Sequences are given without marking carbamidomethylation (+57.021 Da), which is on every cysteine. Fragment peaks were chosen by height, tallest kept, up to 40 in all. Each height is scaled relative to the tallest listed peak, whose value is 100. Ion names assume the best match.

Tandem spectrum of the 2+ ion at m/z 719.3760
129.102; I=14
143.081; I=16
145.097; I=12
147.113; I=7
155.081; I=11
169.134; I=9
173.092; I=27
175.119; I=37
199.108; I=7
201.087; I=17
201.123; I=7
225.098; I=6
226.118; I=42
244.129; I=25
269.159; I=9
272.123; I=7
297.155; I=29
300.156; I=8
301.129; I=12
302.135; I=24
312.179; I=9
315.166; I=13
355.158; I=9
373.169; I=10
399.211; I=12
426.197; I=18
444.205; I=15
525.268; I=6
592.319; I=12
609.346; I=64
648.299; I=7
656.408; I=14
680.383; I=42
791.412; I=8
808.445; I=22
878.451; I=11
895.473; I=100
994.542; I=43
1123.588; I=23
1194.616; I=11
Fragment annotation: y1 (175.119), y2 (312.179), y3 (399.211), y5 (609.346), y6 (680.383), y7 (808.445), y8 (895.473), y9 (994.542), y10 (1123.588), y11 (1194.616), b2 (143.081), b3 (244.129), b4 (315.166), b5 (444.205), y5-NH3 (592.319), y7-NH3 (791.412), y8-NH3 (878.451), b3-H2O (226.118), b4-H2O (297.155), b5-H2O (426.197), b6-H2O (525.268), int AT-CO (145.097), int AT-H2O (155.081), int AT (173.092), int AE (201.087), int LS (201.123), int SH (225.098), int AEV (300.156), int TAE (302.135), int ATAE (373.169)
First choice: AATAEVSQAPLSHR
Reliability: high
Molecular formula: C60H100N20O21
Explained intensity: 88%
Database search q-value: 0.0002
From protein: Dihydrolipoyllysine-residue succinyltransferase component of 2-oxoglutarate dehydrogenase complex (sucB, B4ESR0)
Protein's organism: Proteus mirabilis
Cleavage: one end was not made by the enzyme
Order not fixed by the main ion series: P10-L11

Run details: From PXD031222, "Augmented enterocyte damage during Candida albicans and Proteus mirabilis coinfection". Species in the dataset: Candida albicans and Proteus mirabilis HI4320. The sample: strain: HI4320; medium: KBM cell culture medium; treatment: none (unconditioned medium); time: 5 h. Digestion enzyme: trypsin. Acquisition was done on Q Exactive HF.